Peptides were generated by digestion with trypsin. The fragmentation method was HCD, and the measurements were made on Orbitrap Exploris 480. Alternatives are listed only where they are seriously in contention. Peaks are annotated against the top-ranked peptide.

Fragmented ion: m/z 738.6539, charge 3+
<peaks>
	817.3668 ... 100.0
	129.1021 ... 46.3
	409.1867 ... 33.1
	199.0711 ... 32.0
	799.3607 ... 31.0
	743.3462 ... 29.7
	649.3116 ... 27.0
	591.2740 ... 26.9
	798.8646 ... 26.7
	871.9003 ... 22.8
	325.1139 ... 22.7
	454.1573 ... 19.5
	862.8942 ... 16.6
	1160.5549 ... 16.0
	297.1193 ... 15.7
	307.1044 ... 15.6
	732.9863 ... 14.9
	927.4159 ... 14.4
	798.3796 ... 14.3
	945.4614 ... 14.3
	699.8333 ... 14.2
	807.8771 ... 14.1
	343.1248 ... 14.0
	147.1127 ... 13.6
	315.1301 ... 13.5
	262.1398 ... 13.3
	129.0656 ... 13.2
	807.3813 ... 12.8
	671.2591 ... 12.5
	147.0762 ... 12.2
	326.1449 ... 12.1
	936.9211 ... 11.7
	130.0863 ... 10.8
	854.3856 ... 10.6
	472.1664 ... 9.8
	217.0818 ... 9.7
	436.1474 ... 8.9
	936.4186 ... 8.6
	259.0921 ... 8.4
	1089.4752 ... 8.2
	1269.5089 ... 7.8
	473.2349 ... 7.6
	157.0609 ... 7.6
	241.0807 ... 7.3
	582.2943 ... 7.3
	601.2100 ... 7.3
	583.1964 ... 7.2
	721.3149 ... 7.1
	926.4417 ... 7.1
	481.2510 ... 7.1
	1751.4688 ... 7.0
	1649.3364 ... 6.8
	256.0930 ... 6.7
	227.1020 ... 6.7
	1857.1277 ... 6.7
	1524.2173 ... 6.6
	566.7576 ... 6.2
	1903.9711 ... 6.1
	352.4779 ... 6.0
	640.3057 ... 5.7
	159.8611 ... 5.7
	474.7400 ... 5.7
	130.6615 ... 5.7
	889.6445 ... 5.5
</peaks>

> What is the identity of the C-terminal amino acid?
That is lysine (K).

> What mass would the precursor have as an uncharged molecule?
That works out to 2212.940 Da: (m/z − 1.00728) × 3.

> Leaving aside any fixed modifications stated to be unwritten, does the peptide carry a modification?
Yes, this peptide carries cyclisation to pyroglutamate on the N-terminus.

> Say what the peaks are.
147.1127 (y(1)); 262.1398 (y(2)); 591.2740 (y(6)); 817.3668 (y(8)); 409.1867 (y(8)^2+); 945.4614 (y(9)); 473.2349 (y(9)^2+); 1160.5549 (y(11)); 649.3116 (y(12)^2+); 699.8333 (y(13)^2+); 743.3462 (y(14)^2+); 807.3813 (y(15)^2+); 871.9003 (y(16)^2+); 936.4186 (y(17)^2+); 256.0930 (b(3)); 343.1248 (b(4)); 472.1664 (b(5)); 601.2100 (b(6)); 1269.5089 (b(12)); 129.1021 (y(1)-H2O); 130.0863 (y(1)-NH3); 799.3607 (y(8)-H2O); 640.3057 (y(12)-H2O^2+); 798.3796 (y(15)-H2O^2+); 798.8646 (y(15)-NH3^2+); 862.8942 (y(16)-H2O^2+); 927.4159 (y(17)-H2O^2+); 325.1139 (b(4)-H2O); 454.1573 (b(5)-H2O); 583.1964 (b(6)-H2O); 315.1301 (a(4)); 732.9863 (precursor-NH3^3+); 199.0711 (SE-H2O internal); 217.0818 (SE internal); 227.1020 (PE internal); 241.0807 (EE-H2O internal); 259.0921 (EE internal); 326.1449 (STH internal); 481.2510 (HSQK internal); 807.8771 (y(15)^2+ iso1); 936.9211 (y(17)^2+ iso1)

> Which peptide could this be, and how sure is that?
(-17.03)-QGSSEEQSTHSQKPEGGSQDK
Confidence: 99%

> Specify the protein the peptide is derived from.
Tim44-like domain-containing protein (AXG93_4605s1260, A0A176WM79), residues 57 to 77.